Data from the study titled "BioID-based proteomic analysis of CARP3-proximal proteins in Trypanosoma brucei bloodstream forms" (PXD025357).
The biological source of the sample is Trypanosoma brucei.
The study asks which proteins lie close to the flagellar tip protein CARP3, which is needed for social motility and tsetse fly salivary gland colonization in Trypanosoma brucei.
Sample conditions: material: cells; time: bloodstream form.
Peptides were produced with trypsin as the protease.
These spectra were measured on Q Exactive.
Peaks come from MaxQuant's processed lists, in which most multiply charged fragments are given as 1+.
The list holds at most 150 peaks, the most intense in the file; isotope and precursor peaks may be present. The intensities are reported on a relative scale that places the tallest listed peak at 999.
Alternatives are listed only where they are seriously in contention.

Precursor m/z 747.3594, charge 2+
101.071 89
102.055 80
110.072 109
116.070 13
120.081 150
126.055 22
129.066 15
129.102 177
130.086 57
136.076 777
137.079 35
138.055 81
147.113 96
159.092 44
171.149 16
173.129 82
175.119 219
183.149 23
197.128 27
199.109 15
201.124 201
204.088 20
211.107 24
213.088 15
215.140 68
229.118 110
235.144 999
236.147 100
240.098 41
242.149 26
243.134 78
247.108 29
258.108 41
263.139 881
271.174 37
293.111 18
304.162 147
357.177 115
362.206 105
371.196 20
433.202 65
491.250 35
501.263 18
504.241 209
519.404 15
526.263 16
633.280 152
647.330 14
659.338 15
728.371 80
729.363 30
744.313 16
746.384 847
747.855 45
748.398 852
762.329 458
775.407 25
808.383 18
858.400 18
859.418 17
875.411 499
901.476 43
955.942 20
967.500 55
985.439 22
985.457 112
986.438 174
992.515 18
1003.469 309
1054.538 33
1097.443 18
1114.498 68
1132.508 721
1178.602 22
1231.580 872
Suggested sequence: YVVEQLEEAEER
Est. probability: 0.99
Mods: none
Calculated mass: 1492.7046 Da
Bond coverage: 10 of 11
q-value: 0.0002
Protein match: ATP-dependent DEAD/H RNA helicase, putative (Tb03.48O8.220, Q582X2)
Protein positions: 1484-1495
Species: Trypanosoma brucei
Observed mass: 1492.704 Da
Order not fixed by the main ion series: Y1-V2
Peak annotations:
Imm-Q: 101.071
Imm-E: 102.055
Imm-Y: 136.076
Imm-Y iso1: 137.079
y1: 175.119
internal-VE-CO: 201.124
internal-VE-H2O: 211.107
internal-LE-CO: 215.140
internal-VE: 229.118
a2: 235.144
a2 iso1: 236.147
internal-EQ-H2O: 240.098
internal-QL: 242.149
internal-LE: 243.134
internal-EQ: 258.108
b2: 263.139
y2: 304.162
internal-VEQ: 357.177
b3: 362.206
y3: 433.202
b4: 491.250
y4: 504.241
y5: 633.280
y6-H2O: 744.313
y6: 762.329
y7: 875.411
y8-H2O: 985.457
y8-NH3: 986.438
y8: 1003.469
y9-H2O: 1114.498
y9: 1132.508
y10: 1231.580